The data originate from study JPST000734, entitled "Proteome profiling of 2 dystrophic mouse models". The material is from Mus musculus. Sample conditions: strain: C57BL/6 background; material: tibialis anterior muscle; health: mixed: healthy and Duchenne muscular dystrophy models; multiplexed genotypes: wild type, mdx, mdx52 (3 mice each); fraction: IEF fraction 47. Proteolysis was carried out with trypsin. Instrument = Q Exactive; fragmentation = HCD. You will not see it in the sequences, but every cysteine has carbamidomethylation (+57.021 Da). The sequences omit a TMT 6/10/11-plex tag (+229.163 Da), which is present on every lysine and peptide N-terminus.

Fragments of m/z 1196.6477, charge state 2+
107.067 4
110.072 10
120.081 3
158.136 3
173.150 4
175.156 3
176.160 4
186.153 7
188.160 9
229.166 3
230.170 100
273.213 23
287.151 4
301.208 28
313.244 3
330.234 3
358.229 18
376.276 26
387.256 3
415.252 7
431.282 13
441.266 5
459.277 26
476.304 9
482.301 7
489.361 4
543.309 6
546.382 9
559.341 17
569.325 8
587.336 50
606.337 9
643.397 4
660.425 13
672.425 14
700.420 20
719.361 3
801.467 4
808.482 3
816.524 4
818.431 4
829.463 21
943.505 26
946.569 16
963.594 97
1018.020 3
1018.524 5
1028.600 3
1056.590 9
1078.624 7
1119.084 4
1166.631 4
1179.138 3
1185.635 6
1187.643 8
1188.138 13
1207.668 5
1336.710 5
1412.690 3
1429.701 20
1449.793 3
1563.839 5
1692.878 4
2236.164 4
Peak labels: 376.276 -> y1, 489.361 -> y2, 546.382 -> y3, 660.425 -> y4, 816.524 -> y5, 963.594 -> y6, 1078.624 -> y7, 1207.668 -> y8, 1336.710 -> y9, 1449.793 -> y10, 1563.839 -> y11, 1692.878 -> y12, 301.208 -> b1, 358.229 -> b2, 459.277 -> b3, 587.336 -> b4, 700.420 -> b5, 829.463 -> b6, 943.505 -> b7, 1056.590 -> b8, 1185.635 -> b9, 1429.701 -> b11, 643.397 -> y4-NH3, 946.569 -> y6-NH3, 441.266 -> b3-H2O, 569.325 -> b4-H2O, 273.213 -> a1, 330.234 -> a2, 431.282 -> a3, 559.341 -> a4, 672.425 -> a5, 801.467 -> a6, 1028.600 -> a8, 1187.643 -> precursor-H2O^2+, 1188.138 -> precursor-NH3^2+, 120.081 -> imm F, 230.170 -> cleaved tag
Matches:
- AGTQIENIEEDFRNGLK, near certain, 99%
Elemental formula: C98[13C]8H172N26[15N]2O34; Theoretical neutral mass: 2391.2800 Da; Precursor mass error: +0.4 ppm; Cleavages seen: 16 of 16; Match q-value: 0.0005; Order taken from the database: none